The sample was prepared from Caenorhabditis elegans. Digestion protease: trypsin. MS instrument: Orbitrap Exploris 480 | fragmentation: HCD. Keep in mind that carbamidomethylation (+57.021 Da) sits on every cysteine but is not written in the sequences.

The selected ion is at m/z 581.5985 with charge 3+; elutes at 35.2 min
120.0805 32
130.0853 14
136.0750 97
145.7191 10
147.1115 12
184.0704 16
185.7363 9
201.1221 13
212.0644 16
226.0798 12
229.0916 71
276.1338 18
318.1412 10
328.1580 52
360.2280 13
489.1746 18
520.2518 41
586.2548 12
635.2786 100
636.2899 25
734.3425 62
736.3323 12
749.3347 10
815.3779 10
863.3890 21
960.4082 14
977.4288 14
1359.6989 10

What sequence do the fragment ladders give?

Precursor (3+) at m/z 581.5985: neutral mass 1741.774 Da.

y-ion series, C-terminus onward, starting at 19.018 (water plus a proton):
y1 147.1115: +128.0937 = K
y3 360.2280: +213.1165 = a gap consistent with G + R, or N + V
y4 520.2518: +160.0238 = C(+57.02)
y5 635.2786: +115.0268 = D
y6 734.3425: +99.0639 = V
y7 863.3890: +129.0465 = E
y8 977.4288: +114.0398 = N
Whole peptide (MH+) minus the last y ion: 765.35 = a gap, not read here

Series: b; read from: N-terminus; start: a proton (1.007):
b2 229.0916: +228.0843 = a gap consistent with M + P, or N + N
b3 328.1580: +99.0664 = V

From b 328.1580, y 977.4288 and the neutral mass: 438.20 = a gap, not read here

Together the steps give <228.0843>V<438.20>NEVDC<213.1165>K, with each open stretch written as its mass.

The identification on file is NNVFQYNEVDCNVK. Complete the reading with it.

The gap of 228.0843 is NN, calculated 228.086.
The gap of 438.20 is FQY, calculated 438.190.
The gap of 213.1165 is NV, calculated 213.111.
Total: 1741.773 Da calculated, 1741.774 Da from the precursor.

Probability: 99%
Marked peaks: y1 = 147.1115; y3 = 360.2280; y4 = 520.2518; y5 = 635.2786; y5 2+ = 318.1412; y6 = 734.3425; y7 = 863.3890; y8 = 977.4288; b2 = 229.0916; b3 = 328.1580; y1-NH3 = 130.0853; y8-NH3 = 960.4082; b2-NH3 = 212.0644; b5-NH3 = 586.2548; internal FQ = 276.1338; internal VDCN = 489.1746; F immonium = 120.0805; Y immonium = 136.0750